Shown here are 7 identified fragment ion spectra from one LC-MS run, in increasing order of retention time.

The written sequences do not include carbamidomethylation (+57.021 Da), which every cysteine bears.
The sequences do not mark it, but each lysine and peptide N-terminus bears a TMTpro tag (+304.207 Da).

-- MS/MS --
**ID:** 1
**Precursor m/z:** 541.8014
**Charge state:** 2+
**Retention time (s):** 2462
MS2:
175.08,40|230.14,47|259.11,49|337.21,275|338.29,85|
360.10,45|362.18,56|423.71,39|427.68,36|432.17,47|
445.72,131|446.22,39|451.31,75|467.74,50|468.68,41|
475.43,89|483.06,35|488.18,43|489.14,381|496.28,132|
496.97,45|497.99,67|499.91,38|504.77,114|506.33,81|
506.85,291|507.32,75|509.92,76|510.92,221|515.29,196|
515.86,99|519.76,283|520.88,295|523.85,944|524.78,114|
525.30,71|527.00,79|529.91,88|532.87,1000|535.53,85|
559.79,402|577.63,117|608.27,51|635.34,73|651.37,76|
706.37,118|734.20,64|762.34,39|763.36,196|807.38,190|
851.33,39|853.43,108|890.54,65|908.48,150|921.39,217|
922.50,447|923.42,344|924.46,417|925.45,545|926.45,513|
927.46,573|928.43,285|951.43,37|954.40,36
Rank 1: GLCATTR (confidence 0.90)
Share of listed intensity explained: 17%; Protein match: Amine oxidase (KY5_6313, A0A291QHY4)
What each peak is:
ion	m/z
y1	175.08
y2-NH3	259.11
y3-NH3	360.10
b1	362.18
b2	475.43
precursor-H2O++	532.87
y5	608.27
b3	635.34
b4	706.37
b5	807.38
b6-H2O	890.54
b6	908.48

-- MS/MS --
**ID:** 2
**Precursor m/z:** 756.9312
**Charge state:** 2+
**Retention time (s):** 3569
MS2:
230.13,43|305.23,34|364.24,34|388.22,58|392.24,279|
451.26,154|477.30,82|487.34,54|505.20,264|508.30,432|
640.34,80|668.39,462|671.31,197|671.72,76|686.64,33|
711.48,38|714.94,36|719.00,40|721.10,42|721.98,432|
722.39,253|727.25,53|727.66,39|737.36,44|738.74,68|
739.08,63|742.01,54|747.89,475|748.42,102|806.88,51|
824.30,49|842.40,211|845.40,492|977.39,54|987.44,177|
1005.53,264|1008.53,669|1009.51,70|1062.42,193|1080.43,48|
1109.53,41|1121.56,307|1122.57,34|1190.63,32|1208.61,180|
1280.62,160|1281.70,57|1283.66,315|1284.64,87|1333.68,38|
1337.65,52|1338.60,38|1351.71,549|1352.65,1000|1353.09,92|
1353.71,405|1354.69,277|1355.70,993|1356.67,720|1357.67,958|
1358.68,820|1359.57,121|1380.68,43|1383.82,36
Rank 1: SIYSSYGK (confidence 0.99)
Share of listed intensity explained: 37%; Protein match: Secreted subtilisin-like protease (KY5_1731, A0A291Q4X0)
What each peak is:
ion	m/z
a1	364.24
b1	392.24
y1	451.26
a2	477.30
b2-H2O	487.34
b2	505.20
y2	508.30
a3	640.34
b3	668.39
y3	671.31
b4-H2O	737.36
precursor-H2O++	747.89
b5-H2O	824.30
b5	842.40
y5	845.40
a6	977.39
b6-H2O	987.44
b6	1005.53
y6	1008.53
y6 M+1	1009.51
b7	1062.42
y7	1121.56
y7 M+1	1122.57

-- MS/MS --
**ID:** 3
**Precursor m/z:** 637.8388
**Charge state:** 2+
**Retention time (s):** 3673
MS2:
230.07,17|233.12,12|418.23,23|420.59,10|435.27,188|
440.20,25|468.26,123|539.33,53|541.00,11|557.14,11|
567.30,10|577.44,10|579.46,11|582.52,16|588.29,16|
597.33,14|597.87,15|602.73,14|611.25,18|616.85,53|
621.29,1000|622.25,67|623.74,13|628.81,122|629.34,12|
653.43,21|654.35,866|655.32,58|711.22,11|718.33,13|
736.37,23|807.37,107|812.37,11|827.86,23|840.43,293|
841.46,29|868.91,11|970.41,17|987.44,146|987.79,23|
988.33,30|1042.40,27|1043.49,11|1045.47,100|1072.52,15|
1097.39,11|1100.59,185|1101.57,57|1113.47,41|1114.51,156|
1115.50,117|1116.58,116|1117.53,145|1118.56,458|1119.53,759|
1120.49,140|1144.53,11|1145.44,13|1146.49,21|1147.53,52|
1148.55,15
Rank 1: YADGEFIR (confidence 0.99)
Share of listed intensity explained: 56%; Protein match: Secreted protein (KY5_7565, A0A291QM91)
What each peak is:
ion	m/z
y3-NH3	418.23
y3	435.27
a1	440.20
b1	468.26
b2	539.33
y5	621.29
y5 M+1	622.25
precursor-H2O++	628.81
b3	654.35
b3 M+1	655.32
y6	736.37
y7	807.37
b5	840.43
b5 M+1	841.46
b6	987.44
b7	1100.59
b7 M+1	1101.57

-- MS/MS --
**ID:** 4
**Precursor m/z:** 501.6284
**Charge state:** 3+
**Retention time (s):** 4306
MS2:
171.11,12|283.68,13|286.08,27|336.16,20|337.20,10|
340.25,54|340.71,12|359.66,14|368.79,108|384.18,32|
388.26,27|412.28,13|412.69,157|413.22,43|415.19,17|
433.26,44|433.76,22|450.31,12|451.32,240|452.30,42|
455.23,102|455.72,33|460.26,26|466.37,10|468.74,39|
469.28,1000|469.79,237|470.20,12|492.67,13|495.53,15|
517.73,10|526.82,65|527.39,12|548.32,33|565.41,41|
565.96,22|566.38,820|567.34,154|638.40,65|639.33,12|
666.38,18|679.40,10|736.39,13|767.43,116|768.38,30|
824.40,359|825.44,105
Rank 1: FSVEGIDK (confidence 0.99)
Share of listed intensity explained: 78%; Protein match: Large ribosomal subunit protein uL6 (rplF, A0ABY3WJQ5)
What each peak is:
ion	m/z
y3++	340.25
y4++	368.79
b4++	384.18
b5++	412.69
y1	451.32
b1	452.30
b6-H2O++	460.26
b6++	469.28
y2-H2O	548.32
y2	566.38
y2 M+1	567.34
b3	638.40
b3 M+1	639.33
b4	767.43
b4 M+1	768.38
b5	824.40
b5 M+1	825.44

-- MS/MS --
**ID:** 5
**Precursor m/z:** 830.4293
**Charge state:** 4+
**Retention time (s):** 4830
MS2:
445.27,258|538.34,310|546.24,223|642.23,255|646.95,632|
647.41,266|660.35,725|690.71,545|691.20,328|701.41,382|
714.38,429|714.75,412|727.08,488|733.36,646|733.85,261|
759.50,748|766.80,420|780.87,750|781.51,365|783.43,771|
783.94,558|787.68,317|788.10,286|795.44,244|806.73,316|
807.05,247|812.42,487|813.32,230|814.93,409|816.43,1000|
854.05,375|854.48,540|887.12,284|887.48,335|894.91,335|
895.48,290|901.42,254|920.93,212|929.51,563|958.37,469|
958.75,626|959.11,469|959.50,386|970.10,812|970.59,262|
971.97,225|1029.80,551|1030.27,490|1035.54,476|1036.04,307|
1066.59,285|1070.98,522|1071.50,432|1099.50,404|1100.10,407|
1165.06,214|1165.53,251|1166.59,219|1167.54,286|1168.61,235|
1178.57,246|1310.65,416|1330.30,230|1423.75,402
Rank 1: VDPAARPEAAGLIGCGVMAGYGAAVNTGGVGR (confidence 0.99)
Share of listed intensity explained: 25%; Protein match: Formaldehyde dehydrogenase MscR, NAD/mycothiol-dependent / S-nitrosomycothiol reductase MscR (KY5_1139, A0A291Q3T2)
What each peak is:
ion	m/z
y5	445.27
y6	546.24
b10++ or y7-H2O	642.23
y7	660.35
b12++	727.08
y8	759.50
y10	901.42
b16++	920.93
y11	958.75
b17++	970.10
b18++	1035.54
b19++	1070.98
b20++	1099.50
y13	1178.57
b25++	1330.30

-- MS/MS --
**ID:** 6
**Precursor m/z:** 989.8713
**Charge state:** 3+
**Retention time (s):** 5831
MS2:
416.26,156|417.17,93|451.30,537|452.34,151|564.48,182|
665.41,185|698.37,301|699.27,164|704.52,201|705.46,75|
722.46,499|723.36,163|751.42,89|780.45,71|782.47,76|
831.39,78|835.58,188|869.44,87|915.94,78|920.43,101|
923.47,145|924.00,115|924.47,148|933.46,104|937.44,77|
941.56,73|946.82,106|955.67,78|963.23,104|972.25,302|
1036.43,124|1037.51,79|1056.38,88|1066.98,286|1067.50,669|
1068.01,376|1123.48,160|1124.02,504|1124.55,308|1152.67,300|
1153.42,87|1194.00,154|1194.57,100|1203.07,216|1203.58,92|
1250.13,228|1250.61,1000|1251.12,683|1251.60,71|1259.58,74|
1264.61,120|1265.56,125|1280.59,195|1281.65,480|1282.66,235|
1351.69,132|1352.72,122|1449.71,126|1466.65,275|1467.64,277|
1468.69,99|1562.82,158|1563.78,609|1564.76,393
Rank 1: NNEQM[+15.9949]VDLSDPSGALQLIGTLK (confidence 0.99)
Share of listed intensity explained: 48%; Protein match: Desferrioxamine E biosynthesis protein DesD, Siderophore synthetase superfamily, group C, Siderophore synthetase component, ligase (KY5_2924, A0A291Q8I5)
What each peak is:
ion	m/z
y1	451.30
y1 M+1	452.34
y2	564.48
y3	665.41
y4-H2O	704.52
y4	722.46
y4 M+1	723.36
y12++	751.42
b11++	782.47
y5	835.58
b5-NH3	920.43
b5	937.44
b15++	946.82
b6	1036.43
b6 M+1	1037.51
b17++	1067.50
b18++	1124.02
b20++	1203.07
b21-H2O++	1250.13
b21++	1259.58
b8	1264.61
b9	1351.69
b9 M+1	1352.72
b10-NH3	1449.71
b10	1466.65
b10 M+1	1467.64
b11	1563.78
b11 M+1	1564.76

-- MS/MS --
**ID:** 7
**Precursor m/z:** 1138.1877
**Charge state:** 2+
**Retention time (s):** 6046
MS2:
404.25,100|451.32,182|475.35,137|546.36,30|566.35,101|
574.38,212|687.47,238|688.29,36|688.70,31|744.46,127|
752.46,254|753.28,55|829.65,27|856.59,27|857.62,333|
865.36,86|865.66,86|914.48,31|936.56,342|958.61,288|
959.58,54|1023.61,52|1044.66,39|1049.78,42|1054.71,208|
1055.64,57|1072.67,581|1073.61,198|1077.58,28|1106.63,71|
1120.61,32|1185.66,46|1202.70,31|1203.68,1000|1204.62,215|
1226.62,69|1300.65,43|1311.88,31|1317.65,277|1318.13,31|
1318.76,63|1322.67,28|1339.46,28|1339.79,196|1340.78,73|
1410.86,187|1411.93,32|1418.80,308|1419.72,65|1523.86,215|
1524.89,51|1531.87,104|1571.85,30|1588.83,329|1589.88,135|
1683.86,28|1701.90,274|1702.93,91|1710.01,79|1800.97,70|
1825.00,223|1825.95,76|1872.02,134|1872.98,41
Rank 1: VAVLGLTNPGIAIWDK (confidence 0.99)
Share of listed intensity explained: 94%
What each peak is:
ion	m/z
b1	404.25
y1	451.32
b2	475.35
a3	546.36
y2	566.35
b3	574.38
b4	687.47
b4 M+1	688.29
b5	744.46
y3	752.46
y3 M+1	753.28
a6	829.65
b6	857.62
y4	865.36
y5	936.56
b7	958.61
b7 M+1	959.58
a8	1044.66
y6	1049.78
b8-H2O	1054.71
b8	1072.67
b8 M+1	1073.61
y7	1106.63
y8-H2O	1185.66
y8	1203.68
y8 M+1	1204.62
b10	1226.62
y9-NH3	1300.65
a11	1311.88
y9	1317.65
b11-NH3	1322.67
b11	1339.79
b11 M+1	1340.78
b12	1410.86
b12 M+1	1411.93
y10	1418.80
y10 M+1	1419.72
b13	1523.86
b13 M+1	1524.89
y11	1531.87
y12-NH3	1571.85
y12	1588.83
y12 M+1	1589.88
y13	1701.90
y13 M+1	1702.93
b14	1710.01
y14	1800.97
b15	1825.00
b15 M+1	1825.95
y15	1872.02
y15 M+1	1872.98

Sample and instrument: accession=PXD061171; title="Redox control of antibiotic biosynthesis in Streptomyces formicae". The sample was taken from Streptomyces formicae. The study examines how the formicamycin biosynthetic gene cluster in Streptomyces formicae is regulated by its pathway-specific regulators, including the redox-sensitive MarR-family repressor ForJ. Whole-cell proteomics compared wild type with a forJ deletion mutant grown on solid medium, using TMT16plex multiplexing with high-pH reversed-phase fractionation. Sample conditions: material: whole-cell biomass; medium: SFM agar; time: 5 days growth. Digest: trypsin. Fragment spectra were generated by CID and measured on Orbitrap Eclipse. The fragment scans are low resolution (about ±0.5 m/z).